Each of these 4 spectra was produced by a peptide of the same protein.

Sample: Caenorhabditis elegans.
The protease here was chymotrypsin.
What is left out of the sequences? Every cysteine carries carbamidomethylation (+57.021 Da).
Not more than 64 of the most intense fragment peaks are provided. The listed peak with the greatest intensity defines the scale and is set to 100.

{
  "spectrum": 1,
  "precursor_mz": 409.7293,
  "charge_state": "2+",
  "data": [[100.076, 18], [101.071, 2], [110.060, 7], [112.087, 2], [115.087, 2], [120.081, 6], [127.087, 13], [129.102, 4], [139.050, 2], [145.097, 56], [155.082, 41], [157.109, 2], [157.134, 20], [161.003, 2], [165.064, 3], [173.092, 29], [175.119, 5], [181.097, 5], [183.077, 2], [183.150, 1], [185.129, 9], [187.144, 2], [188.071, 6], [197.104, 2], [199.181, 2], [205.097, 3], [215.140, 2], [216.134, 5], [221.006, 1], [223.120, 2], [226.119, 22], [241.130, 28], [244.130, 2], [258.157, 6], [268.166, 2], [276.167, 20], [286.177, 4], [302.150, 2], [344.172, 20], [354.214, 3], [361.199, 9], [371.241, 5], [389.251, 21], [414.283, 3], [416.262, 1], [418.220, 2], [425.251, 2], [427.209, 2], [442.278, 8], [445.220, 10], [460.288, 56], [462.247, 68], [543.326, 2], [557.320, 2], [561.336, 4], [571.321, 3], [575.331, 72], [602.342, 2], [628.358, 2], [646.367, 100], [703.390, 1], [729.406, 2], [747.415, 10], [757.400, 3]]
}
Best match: ATAITRW (prob. 0.99)
Fragment assignments:
y1	205.097
y2	361.199
y3	462.247
y4	575.331
y5	646.367
y6	747.415
b2	173.092
b3	244.130
y2-NH3	344.172
y3-NH3	445.220
y4-H2O	557.320
y5-H2O	628.358
y6-H2O	729.406
b2-H2O	155.082
b3-H2O	226.119
a2	145.097
a3	216.134
int AI-CO	157.134
int AI	185.129
int IT-CO	187.144
int IT	215.140
int TR	258.157
int TAI-H2O	268.166
int TAI	286.177
int ITR	371.241
int AITR	442.278
R-NH3 immonium	112.087

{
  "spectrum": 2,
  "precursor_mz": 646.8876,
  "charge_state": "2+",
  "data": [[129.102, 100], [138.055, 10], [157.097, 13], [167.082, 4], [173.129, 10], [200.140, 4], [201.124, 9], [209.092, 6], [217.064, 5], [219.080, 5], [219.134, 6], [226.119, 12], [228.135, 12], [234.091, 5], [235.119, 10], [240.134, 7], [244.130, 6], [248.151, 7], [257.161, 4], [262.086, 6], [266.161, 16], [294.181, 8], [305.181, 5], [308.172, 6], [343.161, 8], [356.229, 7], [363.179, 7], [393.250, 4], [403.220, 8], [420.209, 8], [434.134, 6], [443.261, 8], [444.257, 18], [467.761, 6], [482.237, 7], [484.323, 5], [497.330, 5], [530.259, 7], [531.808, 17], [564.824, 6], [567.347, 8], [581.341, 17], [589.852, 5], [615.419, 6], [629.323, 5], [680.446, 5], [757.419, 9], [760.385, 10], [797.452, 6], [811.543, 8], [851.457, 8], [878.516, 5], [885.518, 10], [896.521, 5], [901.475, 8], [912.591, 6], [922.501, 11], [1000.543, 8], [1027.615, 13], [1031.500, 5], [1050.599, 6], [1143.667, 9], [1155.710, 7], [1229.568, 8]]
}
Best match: HKDTPVKGAKVL (prob. 0.99)
Fragment assignments:
y6	615.419
y8	811.543
y9	912.591
y10	1027.615
y11	1155.710
b2	266.161
b4	482.237
b9++	467.761
b10++	531.808
b11++	581.341
b2-H2O	248.151
b3-H2O	363.179
b11-H2O	1143.667
int KGA	257.161
int VKGA	356.229

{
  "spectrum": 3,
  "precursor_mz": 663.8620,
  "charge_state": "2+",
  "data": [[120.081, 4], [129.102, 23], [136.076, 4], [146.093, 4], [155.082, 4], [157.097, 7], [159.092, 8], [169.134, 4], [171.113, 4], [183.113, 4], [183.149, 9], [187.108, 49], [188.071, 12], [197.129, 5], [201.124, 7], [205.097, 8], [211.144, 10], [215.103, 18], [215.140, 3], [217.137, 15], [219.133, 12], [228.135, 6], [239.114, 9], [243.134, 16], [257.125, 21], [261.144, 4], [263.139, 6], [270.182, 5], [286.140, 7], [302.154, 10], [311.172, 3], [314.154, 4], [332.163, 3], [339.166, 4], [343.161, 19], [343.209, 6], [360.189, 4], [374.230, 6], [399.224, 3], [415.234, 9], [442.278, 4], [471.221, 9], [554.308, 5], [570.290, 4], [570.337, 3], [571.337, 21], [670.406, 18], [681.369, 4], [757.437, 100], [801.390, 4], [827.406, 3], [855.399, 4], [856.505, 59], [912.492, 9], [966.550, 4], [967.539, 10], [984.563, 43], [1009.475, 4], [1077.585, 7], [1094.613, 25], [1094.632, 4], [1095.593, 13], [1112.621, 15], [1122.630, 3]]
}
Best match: DVQQVSVRPLW (prob. 0.99)
Fragment assignments:
y1	205.097
y3	415.234
y4	571.337
y5	670.406
y6	757.437
y7	856.505
y8	984.563
y9	1112.621
b2	215.103
b3	343.161
b4	471.221
b5	570.290
b8	912.492
b10	1122.630
y4-NH3	554.308
y8-H2O	966.550
y8-NH3	967.539
y9-H2O	1094.613
y9-NH3	1095.593
a2	187.108
a10	1094.632
int PL-CO	183.149
int PL	211.144
int VQ	228.135
int QQ	257.125
int SVR	343.209
int VSVR	442.278
W immonium	159.092

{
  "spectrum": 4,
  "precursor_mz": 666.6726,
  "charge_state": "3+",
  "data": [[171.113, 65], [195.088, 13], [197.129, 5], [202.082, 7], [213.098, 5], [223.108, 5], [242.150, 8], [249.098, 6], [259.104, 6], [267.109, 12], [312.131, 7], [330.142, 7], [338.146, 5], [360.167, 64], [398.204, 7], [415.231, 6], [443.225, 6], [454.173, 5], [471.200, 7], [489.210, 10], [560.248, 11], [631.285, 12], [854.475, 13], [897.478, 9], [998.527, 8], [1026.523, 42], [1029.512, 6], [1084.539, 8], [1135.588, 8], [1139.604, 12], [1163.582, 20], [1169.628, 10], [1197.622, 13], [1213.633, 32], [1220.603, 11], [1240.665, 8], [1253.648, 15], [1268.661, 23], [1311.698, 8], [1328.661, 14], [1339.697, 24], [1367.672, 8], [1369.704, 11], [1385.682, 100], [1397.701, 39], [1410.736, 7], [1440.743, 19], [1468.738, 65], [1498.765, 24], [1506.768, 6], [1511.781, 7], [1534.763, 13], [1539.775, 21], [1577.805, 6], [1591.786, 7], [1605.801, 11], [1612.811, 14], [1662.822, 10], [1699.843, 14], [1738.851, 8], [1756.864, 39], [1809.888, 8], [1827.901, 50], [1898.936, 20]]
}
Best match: VAAGSNIGDALREIAAEHGF (prob. 0.99)
Fragment assignments:
y2	223.108
y3	360.167
y4	489.210
y5	560.248
y6	631.285
y9	1029.512
y11	1213.633
y12	1328.661
y13	1385.682
y14	1498.765
y15	1612.811
y16	1699.843
y17	1756.864
y18	1827.901
y19	1898.936
b2	171.113
b3	242.150
y4-H2O	471.200
y13-H2O	1367.672
y17-H2O	1738.851
y18-H2O	1809.888
int HG	195.088
int SN	202.082
int EH-H2O	249.098
int GSN	259.104
int EH	267.109
int AGSN	330.142
int AEH	338.146

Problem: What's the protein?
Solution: Dolichyl-diphosphooligosaccharide--protein glycosyltransferase 48 kDa subunit (ostb-1, P45971).

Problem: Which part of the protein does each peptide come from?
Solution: VAAGSNIGDALREIAAEHGF (104-123), ATAITRW (269-275), DVQQVSVRPLW (382-392), HKDTPVKGAKVL (427-438).

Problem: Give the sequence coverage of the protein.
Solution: 50 of 445 residues covered (11%).